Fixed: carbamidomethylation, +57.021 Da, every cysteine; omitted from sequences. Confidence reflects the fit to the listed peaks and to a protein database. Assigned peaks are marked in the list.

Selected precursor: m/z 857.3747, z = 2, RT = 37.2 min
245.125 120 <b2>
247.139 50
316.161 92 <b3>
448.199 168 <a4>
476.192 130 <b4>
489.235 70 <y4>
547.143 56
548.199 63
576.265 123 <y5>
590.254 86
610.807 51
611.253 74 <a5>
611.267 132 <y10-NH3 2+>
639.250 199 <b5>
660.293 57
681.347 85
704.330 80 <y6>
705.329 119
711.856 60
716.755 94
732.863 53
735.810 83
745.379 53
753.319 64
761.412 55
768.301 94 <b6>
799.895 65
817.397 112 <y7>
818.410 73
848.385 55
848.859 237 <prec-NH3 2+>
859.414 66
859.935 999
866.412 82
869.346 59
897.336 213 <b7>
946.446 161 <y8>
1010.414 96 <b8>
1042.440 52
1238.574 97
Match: PFACYEEIQSQADR (99%)
Modifications: only the fixed ones | Chemical formula: C73H108N20O26S | Intensity explained: 45% | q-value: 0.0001 | Termini: one end was not made by the enzyme

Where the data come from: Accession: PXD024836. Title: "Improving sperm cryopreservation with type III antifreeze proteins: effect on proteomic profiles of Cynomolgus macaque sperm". Sample conditions: organism: Macaca fascicularis; material: sperm. The proteins underwent trypsin digestion. Spectra were acquired on timsTOF Pro.